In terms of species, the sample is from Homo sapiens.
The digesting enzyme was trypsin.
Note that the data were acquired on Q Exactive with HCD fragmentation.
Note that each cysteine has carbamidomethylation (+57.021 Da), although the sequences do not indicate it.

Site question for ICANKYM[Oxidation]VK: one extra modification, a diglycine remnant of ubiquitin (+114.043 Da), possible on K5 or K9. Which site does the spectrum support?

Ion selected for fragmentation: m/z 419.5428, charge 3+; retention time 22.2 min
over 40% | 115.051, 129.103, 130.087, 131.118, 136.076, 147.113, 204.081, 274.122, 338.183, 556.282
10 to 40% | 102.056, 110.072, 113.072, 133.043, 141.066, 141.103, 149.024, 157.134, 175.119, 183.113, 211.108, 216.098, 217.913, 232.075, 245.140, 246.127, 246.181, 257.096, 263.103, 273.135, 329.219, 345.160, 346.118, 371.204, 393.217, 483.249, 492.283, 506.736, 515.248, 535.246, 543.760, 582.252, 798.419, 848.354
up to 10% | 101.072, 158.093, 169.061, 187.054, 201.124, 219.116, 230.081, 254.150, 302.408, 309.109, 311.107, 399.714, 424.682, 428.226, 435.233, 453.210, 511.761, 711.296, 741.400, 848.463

It is on K5, making the peptide ICANK[GG]YM[Oxidation]VK. The observation of y1 at 147.113, y3 at 393.217 and y4 at 556.282 is consistent with K5 and inconsistent with K9.

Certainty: almost certain, 99%
Labelled peaks: 129.103 = y1-18; 130.087 = y1-17; 133.043 = imm(C(cam)); 136.076 = imm(Y); 147.113 = y1; 246.127 = a2; 246.181 = y2; 274.122 = b2; 329.219 = y3-64; 345.160 = b3; 346.118 = CAN internal; 393.217 = y3; 399.714 = y5^2; 428.226 = ANK[GG] internal; 492.283 = y4-64; 556.282 = y4; 798.419 = y5; 848.463 = y6-64